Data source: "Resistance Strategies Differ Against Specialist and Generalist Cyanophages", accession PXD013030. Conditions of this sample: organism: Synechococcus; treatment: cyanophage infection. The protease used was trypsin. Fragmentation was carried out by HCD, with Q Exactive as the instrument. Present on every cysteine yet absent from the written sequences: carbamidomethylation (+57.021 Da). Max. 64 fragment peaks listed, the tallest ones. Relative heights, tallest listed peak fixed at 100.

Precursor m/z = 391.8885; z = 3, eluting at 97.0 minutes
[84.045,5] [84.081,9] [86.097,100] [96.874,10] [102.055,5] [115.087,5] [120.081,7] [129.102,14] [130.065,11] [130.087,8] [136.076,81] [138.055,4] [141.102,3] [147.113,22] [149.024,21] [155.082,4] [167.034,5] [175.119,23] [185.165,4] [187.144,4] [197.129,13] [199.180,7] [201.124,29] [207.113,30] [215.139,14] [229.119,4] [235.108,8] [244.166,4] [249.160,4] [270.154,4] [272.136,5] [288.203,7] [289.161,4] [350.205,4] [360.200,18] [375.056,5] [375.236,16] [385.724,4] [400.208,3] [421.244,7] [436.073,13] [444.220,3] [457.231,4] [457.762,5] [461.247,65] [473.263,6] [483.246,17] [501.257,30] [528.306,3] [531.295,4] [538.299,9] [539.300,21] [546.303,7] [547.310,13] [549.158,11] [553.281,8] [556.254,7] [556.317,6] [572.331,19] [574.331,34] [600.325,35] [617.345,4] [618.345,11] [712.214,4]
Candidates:
1. RGWTVITANR (prob. 99%)
Theoretical neutral mass: 1172.6414 Da; Error: +1.9 ppm; Bonds covered: 7 of 9; Order not shown by the fragments: R1-W3
Ion assignments:
- 86.097: L/I immonium
- 461.247: y(4)+
- 600.325: b(5)+
- 574.331: y(5)+
- 501.257: b(4)+
- 175.119: y(1)+
- 572.331: a(5)+
- 360.200: y(3)+
- 483.246: b(4)-H2O+
- 473.263: a(4)+
- 556.317: y(5)-H2O+
- 272.136: y(2)-NH3+
- 289.161: y(2)+
- 444.220: y(4)-NH3+
- 400.208: b(3)+